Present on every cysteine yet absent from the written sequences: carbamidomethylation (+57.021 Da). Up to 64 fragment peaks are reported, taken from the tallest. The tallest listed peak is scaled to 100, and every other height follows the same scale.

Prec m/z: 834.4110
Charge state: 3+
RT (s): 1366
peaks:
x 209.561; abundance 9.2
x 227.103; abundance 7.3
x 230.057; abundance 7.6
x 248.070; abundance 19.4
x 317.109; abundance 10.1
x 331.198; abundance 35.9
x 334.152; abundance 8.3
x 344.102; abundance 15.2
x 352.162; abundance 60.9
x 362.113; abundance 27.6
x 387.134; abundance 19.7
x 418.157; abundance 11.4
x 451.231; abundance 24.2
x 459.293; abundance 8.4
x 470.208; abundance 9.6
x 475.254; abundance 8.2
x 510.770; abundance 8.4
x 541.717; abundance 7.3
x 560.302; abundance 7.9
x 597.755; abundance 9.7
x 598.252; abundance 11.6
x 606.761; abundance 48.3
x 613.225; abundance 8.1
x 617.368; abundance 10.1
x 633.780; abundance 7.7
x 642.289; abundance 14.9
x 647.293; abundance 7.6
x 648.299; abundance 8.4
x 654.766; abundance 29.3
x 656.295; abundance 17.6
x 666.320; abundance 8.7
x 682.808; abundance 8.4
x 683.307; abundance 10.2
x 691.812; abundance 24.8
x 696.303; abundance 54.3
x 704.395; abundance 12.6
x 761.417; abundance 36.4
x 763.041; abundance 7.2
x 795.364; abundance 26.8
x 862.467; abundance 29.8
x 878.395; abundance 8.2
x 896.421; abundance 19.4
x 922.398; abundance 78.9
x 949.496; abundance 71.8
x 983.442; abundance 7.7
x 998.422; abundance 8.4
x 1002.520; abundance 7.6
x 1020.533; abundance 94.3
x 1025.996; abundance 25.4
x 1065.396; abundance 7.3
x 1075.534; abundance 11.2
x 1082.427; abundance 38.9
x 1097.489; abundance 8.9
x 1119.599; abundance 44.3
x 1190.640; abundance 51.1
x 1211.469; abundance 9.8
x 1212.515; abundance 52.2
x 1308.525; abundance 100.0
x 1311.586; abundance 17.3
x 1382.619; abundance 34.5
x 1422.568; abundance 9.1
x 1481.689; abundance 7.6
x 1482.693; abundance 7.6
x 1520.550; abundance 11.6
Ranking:
1. DVHVGSAETSNDVAVASTGSGTKPSK (prob. 0.99)
Formula: C102H169N31O42; Precursor error: +2.8 ppm; Matched intensity: 64%; Bonds covered: 19 of 25; Source protein: Uncharacterized protein (TGGT1_315610, A0A125YNL0); Position in protein: 85-110; Neutral mass: 2500.211 Da
Ions assigned: 1020.533 y(11) | 949.496 y(10) | 352.162 b(3) | 1212.515 b(12) | 1190.640 y(13) | 606.761 b(12)(2+) | 1119.599 y(12) | 761.417 y(8) | 331.198 y(3) | 1382.619 b(14) | 862.467 y(9) | 795.364 b(8) | 1025.996 y(22)(2+) | 691.812 b(14)(2+) | 451.231 b(4) | 896.421 b(9) | 656.295 b(13)(2+) | 1311.586 b(13) | 704.395 y(7) | 598.252 b(12)-17(2+) | 418.157 int. TSND | 1075.534 y(23)(2+) | 683.307 b(14)-18(2+) iso1 | 617.368 y(6) | 317.109 int. SND | 597.755 b(12)-18(2+) | 1097.489 b(11) | 666.320 b(7) | 682.808 b(14)-18(2+) | 459.293 y(4) | 510.770 y(11)(2+) | 334.152 b(3)-18 | 878.395 b(9)-18 | 475.254 y(10)(2+) | 560.302 y(12)(2+) | 983.442 b(10) | 1002.520 y(11)-18 | 1482.693 b(15) iso1 | 1481.689 b(15) | 647.293 b(13)-18(2+) | 763.041 y(24)(3+)
Another precursor seems to contribute: CSNPECPEPECYK (2+, m/z 835.32): 248.070 b(2) | 362.113 b(3) | 470.208 y(3) | 696.303 y(5) | 922.398 y(7) | 1082.427 y(8) | 1211.469 y(9) | 1308.525 y(10) | 1422.568 y(11)

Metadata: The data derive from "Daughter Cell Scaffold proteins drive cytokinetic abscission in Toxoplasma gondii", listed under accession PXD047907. The sample is from Toxoplasma gondii GT1. The sample: material: tachyzoites. Digestion was done with trypsin. Source instrument: Q Exactive.